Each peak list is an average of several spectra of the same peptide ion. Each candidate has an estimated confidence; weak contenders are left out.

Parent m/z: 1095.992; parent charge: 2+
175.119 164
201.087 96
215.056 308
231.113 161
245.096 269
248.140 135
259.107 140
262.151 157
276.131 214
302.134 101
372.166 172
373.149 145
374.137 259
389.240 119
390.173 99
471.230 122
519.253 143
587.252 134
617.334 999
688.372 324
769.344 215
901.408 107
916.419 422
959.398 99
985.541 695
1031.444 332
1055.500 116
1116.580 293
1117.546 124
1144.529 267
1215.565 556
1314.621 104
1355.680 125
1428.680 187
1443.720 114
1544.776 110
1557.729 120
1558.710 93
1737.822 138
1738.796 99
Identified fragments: y1 at 175.12, y2 at 262.15, y4 at 519.25, y6 at 769.34, y7 at 916.42, y8 at 1031.44, y9 at 1144.53, y10 at 1215.57, y11 at 1314.62, y12 at 1428.68, y13 at 1557.73, y15²⁺ at 901.41, b2 at 276.13, b3 at 390.17, y15-CH4SO at 1737.82, b2-NH3 at 259.11, b3-H2O at 372.17, b3-NH3 at 373.15, b8-NH3 at 959.40, a2 at 248.14, int(PM[+15.9949]) at 245.10, int(PM[+15.9949]E) at 374.14, int(PM[+15.9949]ENV) at 587.25, y13 13C at 1558.71
Best match: QFNPM[+15.9949]ENVALDFSYEQSR
Assignment confidence: confident, 99%
Chemical formula: C95H139N25O33S
Share of listed intensity explained: 54%
Protein: Outer membrane protein X (ompX, P0A917)
Location: 137-154
Protein's organism: Escherichia coli

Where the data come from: Biological source: Escherichia coli. MS2 fragmentation method: HCD.